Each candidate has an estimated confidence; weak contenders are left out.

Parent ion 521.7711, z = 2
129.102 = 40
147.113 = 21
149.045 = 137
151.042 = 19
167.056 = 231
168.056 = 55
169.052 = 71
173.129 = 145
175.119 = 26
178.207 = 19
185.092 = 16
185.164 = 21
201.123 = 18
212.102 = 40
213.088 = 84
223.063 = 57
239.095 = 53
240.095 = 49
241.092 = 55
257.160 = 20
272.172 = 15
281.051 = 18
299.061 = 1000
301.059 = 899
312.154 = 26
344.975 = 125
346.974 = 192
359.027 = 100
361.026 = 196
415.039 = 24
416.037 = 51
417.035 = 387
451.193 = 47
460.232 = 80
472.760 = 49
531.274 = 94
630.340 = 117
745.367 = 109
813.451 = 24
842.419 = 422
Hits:
1) SLPDVAGMPR (firm, 99%)
Modified residues: none
Formula: C44H75N13O14S
Theoretical neutral mass: 1041.5277 Da
Explained intensity: 20%
Bonds covered: 7 of 9
Precursor neutral mass: 1041.528 Da
Residues whose order the peaks leave open: S1-L2, G7-M8
Annotated peaks: 842.419 = y8 | 173.129 = a2 | 630.340 = y6 | 745.367 = y7 | 531.274 = y5 | 460.232 = y4 | 175.119 = y1 | 201.123 = b2 | 272.172 = y2

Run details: The study's record names Spodoptera frugiperda and Trichoplusia ni. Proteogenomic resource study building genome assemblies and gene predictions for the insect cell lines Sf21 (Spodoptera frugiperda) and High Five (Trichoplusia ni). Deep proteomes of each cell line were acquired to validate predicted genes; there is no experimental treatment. Conditions of this sample: strain: High Five; material: cells; extract: tryptic peptides, high pH reversed-phase prefractionated; method: MaxQuant Andromeda peak list, HCD FTMS. The protein sample was treated with trypsin for digestion. The peak lists were processed by MaxQuant, which moves fragments of known charge to their 1+ m/z.